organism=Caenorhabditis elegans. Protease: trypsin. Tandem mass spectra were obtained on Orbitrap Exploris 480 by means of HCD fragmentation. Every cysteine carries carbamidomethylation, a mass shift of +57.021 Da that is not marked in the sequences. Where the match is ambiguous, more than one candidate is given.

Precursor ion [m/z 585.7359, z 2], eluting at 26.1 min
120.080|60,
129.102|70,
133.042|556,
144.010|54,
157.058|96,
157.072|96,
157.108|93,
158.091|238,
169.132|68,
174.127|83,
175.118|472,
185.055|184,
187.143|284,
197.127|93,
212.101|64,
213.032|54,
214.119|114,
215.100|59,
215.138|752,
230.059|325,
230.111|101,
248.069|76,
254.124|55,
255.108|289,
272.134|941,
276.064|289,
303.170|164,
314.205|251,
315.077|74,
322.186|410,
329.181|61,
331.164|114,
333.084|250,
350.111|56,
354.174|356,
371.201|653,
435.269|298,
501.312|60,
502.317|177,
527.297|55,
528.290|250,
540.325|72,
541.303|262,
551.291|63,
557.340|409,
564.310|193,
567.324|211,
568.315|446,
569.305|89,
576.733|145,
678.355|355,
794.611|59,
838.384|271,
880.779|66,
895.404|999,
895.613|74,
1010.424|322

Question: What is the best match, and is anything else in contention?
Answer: CDGCNEIFR (confident)

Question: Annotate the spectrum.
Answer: y1 at 175.118, y2 at 322.186, y3 at 435.269, y4 at 564.310, y5 at 678.355, y6 at 838.384, y7 at 895.404, y8 at 1010.424, b2 at 276.064, b3 at 333.084, y1-H2O at 157.108, y1-NH3 at 158.091, y5-NH3^2+ at 331.164, b3-H2O at 315.077, a1 at 133.042, a2 at 248.069, p-H2O^2+ at 576.733, imm. F at 120.080

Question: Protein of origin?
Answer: Protein espinas (lim-9, A0A0K3AQM0), residues 609 to 617.

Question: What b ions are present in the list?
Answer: b2 and b3.

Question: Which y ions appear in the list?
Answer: y1, y2, y3, y4, y5, y6, y7 and y8.

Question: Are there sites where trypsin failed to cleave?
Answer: None were missed.